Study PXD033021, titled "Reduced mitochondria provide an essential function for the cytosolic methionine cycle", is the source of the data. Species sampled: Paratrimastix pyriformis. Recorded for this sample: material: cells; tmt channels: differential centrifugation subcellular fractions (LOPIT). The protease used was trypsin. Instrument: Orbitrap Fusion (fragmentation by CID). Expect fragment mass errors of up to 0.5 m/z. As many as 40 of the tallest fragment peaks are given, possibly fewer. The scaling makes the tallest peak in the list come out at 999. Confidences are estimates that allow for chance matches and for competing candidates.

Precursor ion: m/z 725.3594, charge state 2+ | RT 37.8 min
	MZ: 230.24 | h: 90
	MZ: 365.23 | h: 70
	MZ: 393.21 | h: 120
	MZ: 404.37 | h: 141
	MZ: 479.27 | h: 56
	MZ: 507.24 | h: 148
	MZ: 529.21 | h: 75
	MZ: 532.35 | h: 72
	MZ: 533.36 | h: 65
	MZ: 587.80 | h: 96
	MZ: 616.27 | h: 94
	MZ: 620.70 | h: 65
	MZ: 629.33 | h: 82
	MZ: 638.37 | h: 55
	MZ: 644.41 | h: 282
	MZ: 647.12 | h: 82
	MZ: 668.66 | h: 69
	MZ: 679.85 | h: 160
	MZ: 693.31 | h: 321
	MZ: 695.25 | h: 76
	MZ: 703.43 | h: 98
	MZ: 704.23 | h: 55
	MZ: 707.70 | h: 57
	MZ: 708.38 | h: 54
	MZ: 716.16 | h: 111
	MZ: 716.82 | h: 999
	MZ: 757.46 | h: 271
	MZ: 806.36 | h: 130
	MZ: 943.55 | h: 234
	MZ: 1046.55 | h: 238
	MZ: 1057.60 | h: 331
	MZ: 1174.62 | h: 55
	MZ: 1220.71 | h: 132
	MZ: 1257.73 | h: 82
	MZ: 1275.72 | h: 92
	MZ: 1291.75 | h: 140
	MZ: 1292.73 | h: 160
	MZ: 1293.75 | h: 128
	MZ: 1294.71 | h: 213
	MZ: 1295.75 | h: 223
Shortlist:
1. (tmt)-YNHIC(cam)EQTR (firm, 99%)
PTMs: a TMT 6/10/11-plex tag on the N-terminus and carbamidomethylation on C5; Precursor error: +0.6 ppm; Explained intensity: 65%; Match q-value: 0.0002; Organism: Paratrimastix pyriformis; Measured neutral mass: 1448.704 Da; Order taken from the database: C5-E6
What each peak is:
365.23	a1
393.21	b1
404.37	y3
479.27	a2
507.24	b2
529.21	y8++
587.80	b7++
616.27	a3
638.37	b8++
644.41	b3
693.31	y5
716.82	parent-H2O++
757.46	b4
806.36	y6
943.55	y7
1046.55	b6
1057.60	y8
1174.62	b7
1257.73	b8-H2O
1275.72	b8